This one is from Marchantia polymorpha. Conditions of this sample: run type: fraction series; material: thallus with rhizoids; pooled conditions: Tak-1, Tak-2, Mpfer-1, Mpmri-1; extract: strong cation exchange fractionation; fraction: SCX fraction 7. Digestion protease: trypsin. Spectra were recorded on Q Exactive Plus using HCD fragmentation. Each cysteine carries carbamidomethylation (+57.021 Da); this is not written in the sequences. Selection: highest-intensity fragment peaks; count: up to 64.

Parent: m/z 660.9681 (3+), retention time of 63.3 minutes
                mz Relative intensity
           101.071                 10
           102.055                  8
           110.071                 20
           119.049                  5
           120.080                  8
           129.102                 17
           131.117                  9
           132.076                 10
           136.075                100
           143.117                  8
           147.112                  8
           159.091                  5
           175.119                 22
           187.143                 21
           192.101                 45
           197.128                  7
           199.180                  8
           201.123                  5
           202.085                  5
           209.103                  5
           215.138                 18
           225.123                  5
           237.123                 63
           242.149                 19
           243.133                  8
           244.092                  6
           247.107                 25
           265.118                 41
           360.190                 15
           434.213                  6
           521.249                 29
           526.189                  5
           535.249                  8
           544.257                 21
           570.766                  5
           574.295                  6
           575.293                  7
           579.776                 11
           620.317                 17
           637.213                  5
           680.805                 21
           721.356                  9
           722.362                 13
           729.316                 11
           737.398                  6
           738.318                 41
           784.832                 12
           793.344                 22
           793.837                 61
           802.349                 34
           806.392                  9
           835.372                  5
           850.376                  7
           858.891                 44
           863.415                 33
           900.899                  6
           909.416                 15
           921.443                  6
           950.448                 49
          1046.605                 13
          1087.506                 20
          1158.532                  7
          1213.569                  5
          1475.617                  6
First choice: YTIQDSDAHSGWVSCVR (99%)
Modified residues: only the fixed ones
Theoretical neutral mass: 1979.8796 Da
Precursor mass error: +1.5 ppm
Intensity explained: 78%
Cleavages seen: 14 of 16
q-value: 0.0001
Protein match: Uncharacterized protein (AXG93_3096s1080, A0A176W725)
Fragment matches:
y1 +R 175.119
y3 +CV 434.213
y4 +S 521.249
y5 +V 620.317
y6 +W 806.392
y7 +G 863.415
y8 +S 950.448
y9 +H 1087.506
y9^2 544.257
y10 +A 1158.532
y10^2 579.776
y12^2 +SD 680.805
y13 +D 1475.617
y13^2 738.318
y14^2 +Q 802.349
y15^2 +I 858.891
y16^2 +T 909.416
b2 +YT 265.118
y9-H2O^2 535.249
y10-H2O^2 570.766
y13-H2O^2 729.316
y14-H2O^2 793.344
y14-NH3^2 793.837
y15-NH3^2 850.376
y16-NH3^2 900.899
b2-H2O 247.107
b3-H2O 360.190
a2 237.123
int. TI-CO 187.143
int. TI-H2O 197.128
int. AH 209.103
int. TI 215.138
int. IQ 242.149
int. QD 244.092
imm Q 101.071
imm H 110.071
imm Y 136.075
imm W 159.091